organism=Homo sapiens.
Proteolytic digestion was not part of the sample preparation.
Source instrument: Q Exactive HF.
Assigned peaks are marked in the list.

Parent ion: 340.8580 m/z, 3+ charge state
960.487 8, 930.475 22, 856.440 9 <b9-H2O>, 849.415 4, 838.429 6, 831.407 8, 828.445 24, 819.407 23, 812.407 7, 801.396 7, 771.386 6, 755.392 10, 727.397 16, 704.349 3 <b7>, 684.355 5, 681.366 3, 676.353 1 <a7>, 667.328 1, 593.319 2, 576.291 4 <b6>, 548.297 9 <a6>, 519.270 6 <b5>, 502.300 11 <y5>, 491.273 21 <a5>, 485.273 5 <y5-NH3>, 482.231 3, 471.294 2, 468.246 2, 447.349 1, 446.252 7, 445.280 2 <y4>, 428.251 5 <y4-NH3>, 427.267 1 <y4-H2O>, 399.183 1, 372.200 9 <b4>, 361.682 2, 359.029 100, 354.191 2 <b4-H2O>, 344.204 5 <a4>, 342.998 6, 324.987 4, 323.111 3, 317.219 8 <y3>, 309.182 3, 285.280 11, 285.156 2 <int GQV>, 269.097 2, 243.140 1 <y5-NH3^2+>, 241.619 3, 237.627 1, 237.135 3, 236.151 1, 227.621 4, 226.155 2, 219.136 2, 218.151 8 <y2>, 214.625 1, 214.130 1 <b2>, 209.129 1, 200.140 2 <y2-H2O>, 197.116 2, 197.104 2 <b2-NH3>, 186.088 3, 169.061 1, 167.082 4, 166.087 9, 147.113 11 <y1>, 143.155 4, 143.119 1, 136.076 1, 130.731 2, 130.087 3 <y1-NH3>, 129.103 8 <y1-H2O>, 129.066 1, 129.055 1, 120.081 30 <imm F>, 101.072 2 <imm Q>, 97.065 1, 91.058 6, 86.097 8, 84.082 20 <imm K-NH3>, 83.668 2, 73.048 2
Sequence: GRGTFGQVAK
Match confidence: confident
Theoretical neutral mass: 1019.5512 Da | Precursor error: +0.9 ppm | Share of listed intensity explained: 34% | Backbone bonds with an ion: 7 of 9 | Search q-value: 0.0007 | From protein: Homeodomain-interacting protein kinase 1 (HIPK1, Q86Z02) | Location: 197-206 | Protein's organism: Homo sapiens | Precursor neutral mass: 1019.552 Da | Order not fixed by the main ion series: G1-R2, G3-T4